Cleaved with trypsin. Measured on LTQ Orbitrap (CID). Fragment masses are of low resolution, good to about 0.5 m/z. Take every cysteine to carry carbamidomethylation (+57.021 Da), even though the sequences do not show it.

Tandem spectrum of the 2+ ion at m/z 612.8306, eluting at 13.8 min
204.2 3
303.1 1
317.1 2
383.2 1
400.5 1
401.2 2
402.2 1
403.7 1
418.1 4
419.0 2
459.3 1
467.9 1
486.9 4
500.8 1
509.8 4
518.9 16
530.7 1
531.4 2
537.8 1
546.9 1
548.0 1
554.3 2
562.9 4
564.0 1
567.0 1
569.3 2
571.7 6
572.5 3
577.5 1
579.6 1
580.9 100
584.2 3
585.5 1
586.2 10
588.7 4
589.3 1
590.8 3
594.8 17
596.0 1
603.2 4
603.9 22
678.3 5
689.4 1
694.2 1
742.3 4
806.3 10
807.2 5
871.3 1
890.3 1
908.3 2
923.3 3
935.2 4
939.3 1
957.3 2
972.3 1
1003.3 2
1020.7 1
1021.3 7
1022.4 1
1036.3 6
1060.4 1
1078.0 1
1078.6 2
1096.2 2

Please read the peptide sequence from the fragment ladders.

The 2+ precursor ion, m/z 612.8306, has neutral mass 1223.647 Da.

With water plus a proton (19.018) as the starting point, the y ladder from the C-terminus reads:
y2 204.2: +185.2 = a gap that could be A + N, or G + K/Q
y4 418.1: +213.9 = a gap that could be D + V, or L/I + T
y6 678.3: +260.2 = a gap that could be E + M, or F + L/I, or L/I + M(+15.99), or P + Y
y7 806.3: +128.0 = K/Q
y8 935.2: +128.9 = E
y9 1036.3: +101.1 = T
From the last y ion up to MH+: 188.4 = a gap that could be G + M, or S + T

b fragments, read from the N-terminus, starting with one proton (1.007):
b? 908.3: +907.3 = an unread stretch
b? 1021.3: +113.0 = L/I
b? 1078.6: +57.3 = G
Delta mass, final b ion to full peptide (MH+ minus water): 128.0 = K/Q

Between the cleavages of b 908.3 and y 418.1, by the precursor mass: 100.7 = T

These steps get as far as [188.4]TE(K/Q)[260.2]TLG(K/Q), leaving the gaps open. Any L could be I.

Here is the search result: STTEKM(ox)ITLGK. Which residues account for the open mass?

- ST: calculated 188.080, observed 188.4
- M(ox)I: calculated 260.119, observed 260.2
Total: 1223.643 Da calculated, 1223.647 Da from the precursor.

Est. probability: 99%
Fragment matches: 603.9 [parent-H2O++], 518.9 [y(9)++], 806.3 [y(7)], 1021.3 [b(9)], 1036.3 [y(9)], 678.3 [y(6)], 935.2 [y(8)], 418.1 [y(4)], 204.2 [y(2)], 569.3 [y(10)++], 908.3 [b(8)], 1078.6 [b(10)], 1022.4 [b(9) 13C]